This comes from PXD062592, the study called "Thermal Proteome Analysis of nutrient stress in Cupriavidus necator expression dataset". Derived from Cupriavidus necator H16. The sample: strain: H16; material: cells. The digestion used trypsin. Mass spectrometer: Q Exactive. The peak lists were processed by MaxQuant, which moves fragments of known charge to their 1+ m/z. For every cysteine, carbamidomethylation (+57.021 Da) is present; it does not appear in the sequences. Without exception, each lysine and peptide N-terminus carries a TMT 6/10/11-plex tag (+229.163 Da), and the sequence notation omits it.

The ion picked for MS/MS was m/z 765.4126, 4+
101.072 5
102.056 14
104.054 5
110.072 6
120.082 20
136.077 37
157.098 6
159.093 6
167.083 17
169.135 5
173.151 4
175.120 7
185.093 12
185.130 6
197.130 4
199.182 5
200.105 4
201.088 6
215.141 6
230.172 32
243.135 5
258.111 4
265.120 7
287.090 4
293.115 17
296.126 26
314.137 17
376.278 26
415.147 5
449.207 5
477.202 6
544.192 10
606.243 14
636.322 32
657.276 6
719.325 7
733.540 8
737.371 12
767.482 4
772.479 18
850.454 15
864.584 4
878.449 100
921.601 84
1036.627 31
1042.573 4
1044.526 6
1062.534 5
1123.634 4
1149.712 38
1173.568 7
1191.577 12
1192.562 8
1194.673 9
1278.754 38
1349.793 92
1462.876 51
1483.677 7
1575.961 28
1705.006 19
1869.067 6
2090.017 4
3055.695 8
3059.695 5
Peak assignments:
- y1, 376.278
- y2, 733.540
- y3, 864.584
- y4, 921.601
- y5, 1036.627
- y6, 1149.712
- y7, 1278.754
- y8, 1349.793
- y9, 1462.876
- y10, 1575.961
- y11, 1705.006
- y14 2+, 1042.573
- b4, 636.322
- b6, 878.449
- b8, 1062.534
- b9, 1191.577
- b11, 1483.677
- b8-H2O, 1044.526
- b9-H2O, 1173.568
- a6, 850.454
- int. PS-CO, 157.098
- int. PS-H2O, 167.083
- int. PS, 185.093
- int. IA, 185.130
- int. AE, 201.088
- int. EL-CO, 215.141
- int. EL, 243.135
- int. EY-CO, 265.120
- int. EY, 293.115
- int. PSE-H2O, 296.126
- int. PSE, 314.137
- int. PSEY, 477.202
- int. PSEYE, 606.243
- int. PSEYEL, 719.325
- Imm-E, 102.056
- Imm-M, 104.054
- Imm-F, 120.082
- Imm-Y, 136.077
- cleaved tag, 230.172
Suggested sequence: FSGDELPSEYELIAEIDGMKK (prob. 0.99)
PTMs: only the fixed ones
Chemical formula: C129[13C]12H223N26[15N]3O43S
Calculated monoisotopic mass: 3057.6189 Da
Intensity explained: 85%